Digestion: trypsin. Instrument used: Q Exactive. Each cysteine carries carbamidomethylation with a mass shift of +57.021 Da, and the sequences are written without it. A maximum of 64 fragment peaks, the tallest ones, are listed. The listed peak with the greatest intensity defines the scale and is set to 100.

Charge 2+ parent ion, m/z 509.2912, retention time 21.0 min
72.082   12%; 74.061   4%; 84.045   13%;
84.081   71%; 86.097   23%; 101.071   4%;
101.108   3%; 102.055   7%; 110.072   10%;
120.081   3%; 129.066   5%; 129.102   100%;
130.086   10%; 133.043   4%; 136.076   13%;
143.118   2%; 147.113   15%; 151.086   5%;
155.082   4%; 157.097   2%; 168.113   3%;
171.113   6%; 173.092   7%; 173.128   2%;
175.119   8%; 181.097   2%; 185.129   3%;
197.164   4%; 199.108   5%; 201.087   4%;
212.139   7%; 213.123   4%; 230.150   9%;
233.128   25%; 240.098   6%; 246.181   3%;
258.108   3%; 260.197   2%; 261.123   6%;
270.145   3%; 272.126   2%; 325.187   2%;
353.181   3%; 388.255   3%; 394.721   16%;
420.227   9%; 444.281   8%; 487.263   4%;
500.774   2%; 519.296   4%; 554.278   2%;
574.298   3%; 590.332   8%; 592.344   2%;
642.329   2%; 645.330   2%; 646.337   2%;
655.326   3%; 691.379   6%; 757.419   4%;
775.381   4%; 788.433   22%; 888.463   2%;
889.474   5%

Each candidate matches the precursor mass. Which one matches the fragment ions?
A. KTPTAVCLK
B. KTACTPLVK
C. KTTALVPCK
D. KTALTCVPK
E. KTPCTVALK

A: KTPTAVCLK. Matches (b and y ions) = 10 for A, 6 for B, 5 for C, 5 for D and 7 for E.

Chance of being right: 99%
Marked peaks: [(147.113, "y_1 +K"), (260.197, "y_2 +L"), (420.227, "y_3 +C"), (519.296, "y_4 +V"), (590.332, "y_5 +A"), (691.379, "y_6 +T"), (788.433, "y_7 +P"), (394.721, "y_7++"), (889.474, "y_8 +T"), (230.150, "b_2 +KT"), (129.102, "y_1-H2O"), (130.086, "y_1-NH3"), (212.139, "b_2-H2O"), (213.123, "b_2-NH3"), (101.108, "a_1"), (500.774, "p-NH3++"), (270.145, "internal PTA"), (642.329, "internal PTAVCL"), (72.082, "Imm-V"), (74.061, "Imm-T"), (84.081, "Imm-K-NH3"), (86.097, "Imm-L/I"), (133.043, "Imm-C(cam)")]